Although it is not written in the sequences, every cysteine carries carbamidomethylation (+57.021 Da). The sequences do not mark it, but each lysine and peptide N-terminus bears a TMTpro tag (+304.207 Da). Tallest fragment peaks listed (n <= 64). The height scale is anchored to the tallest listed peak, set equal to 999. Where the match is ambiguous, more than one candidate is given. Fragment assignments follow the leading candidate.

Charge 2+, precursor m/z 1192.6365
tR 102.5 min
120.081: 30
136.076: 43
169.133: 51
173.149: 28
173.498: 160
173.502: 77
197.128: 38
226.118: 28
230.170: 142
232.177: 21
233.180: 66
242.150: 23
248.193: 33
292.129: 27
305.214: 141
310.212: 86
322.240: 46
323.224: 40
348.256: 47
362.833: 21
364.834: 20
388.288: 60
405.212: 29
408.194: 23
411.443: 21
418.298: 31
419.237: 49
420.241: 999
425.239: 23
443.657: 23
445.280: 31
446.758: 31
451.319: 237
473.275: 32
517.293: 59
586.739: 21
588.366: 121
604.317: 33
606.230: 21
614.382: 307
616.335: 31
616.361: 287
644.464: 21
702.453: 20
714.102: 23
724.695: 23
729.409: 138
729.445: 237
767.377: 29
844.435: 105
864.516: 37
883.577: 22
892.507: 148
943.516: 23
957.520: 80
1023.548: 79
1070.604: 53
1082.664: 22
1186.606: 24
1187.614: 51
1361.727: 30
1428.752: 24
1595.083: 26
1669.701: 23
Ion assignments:
m/z 451.319: y1 +K
m/z 614.382: y2 +Y
m/z 729.409: y3 +D
m/z 844.435: y4 +D
m/z 957.520: y5 +L
m/z 1070.604: y6 +L
m/z 1361.727: y8 +YQ
m/z 420.241: b1 +D
m/z 517.293: b2 +P
m/z 616.361: b3 +V
m/z 729.445: b4 +L
m/z 892.507: b5 +Y
m/z 1023.548: b6 +M
m/z 1186.606: b7 +Y
m/z 588.366: a3
m/z 864.516: a5
m/z 169.133: int. PV-28
m/z 197.128: int. PV
m/z 242.150: int. QL
m/z 292.129: int. YQ
m/z 310.212: int. PVL
m/z 405.212: int. YQL
m/z 408.194: int. LYM
m/z 473.275: int. PVLY
m/z 604.317: int. PVLYM
m/z 767.377: int. PVLYMY
m/z 136.076: immonium Y
m/z 305.214: tag ion
Best candidate: DPVLYMYQLLDDYK, near certain, 99%
PTMs: only the fixed ones; Formula: C99[13C]14H172N18[15N]4O31S; Calculated mass: 2383.2631 Da; Precursor mass error: -1.9 ppm; Cleavages seen: 13 of 13; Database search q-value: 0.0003; Neutral mass: 2383.258 Da

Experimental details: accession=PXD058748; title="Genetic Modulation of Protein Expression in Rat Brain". Sample from Rattus norvegicus. Sample conditions: material: whole brain. The protein sample was treated with trypsin for digestion. Mass spectrometer Orbitrap Fusion, fragmentation HCD.